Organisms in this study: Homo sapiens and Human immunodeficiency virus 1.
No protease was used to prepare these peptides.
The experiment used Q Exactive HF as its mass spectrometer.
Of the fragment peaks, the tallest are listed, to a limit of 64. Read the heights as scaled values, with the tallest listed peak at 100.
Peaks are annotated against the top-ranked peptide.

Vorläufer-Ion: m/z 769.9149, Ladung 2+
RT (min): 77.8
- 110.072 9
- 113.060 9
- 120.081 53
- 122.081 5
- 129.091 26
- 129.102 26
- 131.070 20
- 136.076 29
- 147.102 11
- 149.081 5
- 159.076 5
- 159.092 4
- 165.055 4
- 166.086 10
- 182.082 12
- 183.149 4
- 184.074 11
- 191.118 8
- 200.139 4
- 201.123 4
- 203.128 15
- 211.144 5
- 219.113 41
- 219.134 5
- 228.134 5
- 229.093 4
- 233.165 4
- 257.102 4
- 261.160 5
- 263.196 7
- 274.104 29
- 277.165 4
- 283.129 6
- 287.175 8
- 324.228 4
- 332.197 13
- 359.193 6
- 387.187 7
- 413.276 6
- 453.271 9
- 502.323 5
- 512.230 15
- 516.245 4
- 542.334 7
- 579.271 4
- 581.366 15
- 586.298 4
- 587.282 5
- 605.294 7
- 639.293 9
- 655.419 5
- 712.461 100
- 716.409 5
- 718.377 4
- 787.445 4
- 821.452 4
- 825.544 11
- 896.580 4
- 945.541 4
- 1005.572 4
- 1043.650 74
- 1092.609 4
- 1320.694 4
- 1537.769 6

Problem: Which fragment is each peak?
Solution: {"219.134": "y2", "821.452": "y7", "1005.572": "y9", "159.076": "b2", "274.104": "b3", "387.187": "b4", "605.294": "b6", "718.377": "b7", "945.541": "b9", "1092.609": "b10", "1320.694": "b12", "201.123": "y2-H2O", "516.245": "b5-H2O", "587.282": "b6-H2O", "359.193": "a4", "120.081": "immonium F"}

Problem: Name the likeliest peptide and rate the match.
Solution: TGDLFAIKVFNNIS
Posterior probability: 99%
Could also be: none

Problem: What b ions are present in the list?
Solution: b2, b3, b4, b6, b7, b9, b10 and b12.

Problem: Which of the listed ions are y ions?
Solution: y2, y7 and y9.

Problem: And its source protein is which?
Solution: Serine/threonine-protein kinase TBK1 (TBK1, Q9UHD2, Homo sapiens), residues 31 to 44.

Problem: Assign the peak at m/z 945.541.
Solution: m/z 945.541 = b9; the first 9 residues (TGDLFAIKV), charge 1+.